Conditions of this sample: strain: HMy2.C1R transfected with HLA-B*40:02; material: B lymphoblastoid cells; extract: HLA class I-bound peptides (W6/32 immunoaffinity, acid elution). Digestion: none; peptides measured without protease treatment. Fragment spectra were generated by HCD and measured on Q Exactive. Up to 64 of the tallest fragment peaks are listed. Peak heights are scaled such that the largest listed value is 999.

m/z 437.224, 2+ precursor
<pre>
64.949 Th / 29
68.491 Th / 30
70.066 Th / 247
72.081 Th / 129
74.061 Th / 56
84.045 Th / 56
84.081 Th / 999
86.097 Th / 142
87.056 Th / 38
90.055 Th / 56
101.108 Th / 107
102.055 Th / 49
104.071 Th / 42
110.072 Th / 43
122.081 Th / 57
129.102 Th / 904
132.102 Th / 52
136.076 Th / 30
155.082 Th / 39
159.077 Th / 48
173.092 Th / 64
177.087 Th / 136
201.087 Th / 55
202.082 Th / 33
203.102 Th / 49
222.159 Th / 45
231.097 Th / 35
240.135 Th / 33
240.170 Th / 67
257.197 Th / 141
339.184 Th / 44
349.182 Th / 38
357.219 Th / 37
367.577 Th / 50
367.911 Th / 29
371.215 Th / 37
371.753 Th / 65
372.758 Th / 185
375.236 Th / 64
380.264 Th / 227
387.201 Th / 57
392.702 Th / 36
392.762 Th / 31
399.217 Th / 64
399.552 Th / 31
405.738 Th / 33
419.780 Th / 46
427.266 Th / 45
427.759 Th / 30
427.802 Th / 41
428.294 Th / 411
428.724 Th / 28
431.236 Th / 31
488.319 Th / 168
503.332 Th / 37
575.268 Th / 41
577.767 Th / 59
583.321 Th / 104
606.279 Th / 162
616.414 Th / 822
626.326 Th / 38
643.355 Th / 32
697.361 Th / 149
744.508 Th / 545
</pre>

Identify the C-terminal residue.
Alanine, i.e. A.

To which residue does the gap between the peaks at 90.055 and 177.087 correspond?
Measured gap 87.032 versus residue mass 87.032: a match to serine (S).

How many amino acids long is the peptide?
Residues: 8.

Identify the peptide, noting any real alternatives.
TERPVNSA
Assignment confidence: 99%

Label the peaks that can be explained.
y1: 90.055
y2: 177.087
y6: 643.355
b2: 231.097
b3: 387.201
b5: 583.321
b6: 697.361
b6++: 349.182
b7++: 392.702
y2-H2O: 159.077
y6-NH3: 626.326
a1: 74.061
a2: 203.102
imm P: 70.066
imm V: 72.081
imm E-H2O: 84.045
imm N: 87.056
imm E: 102.055

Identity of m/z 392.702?
At m/z 392.702: b7++, corresponding to the first 7 residues (TERPVNS), charge 2+.

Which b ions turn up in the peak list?
b2, b3, b5, b6 and b7.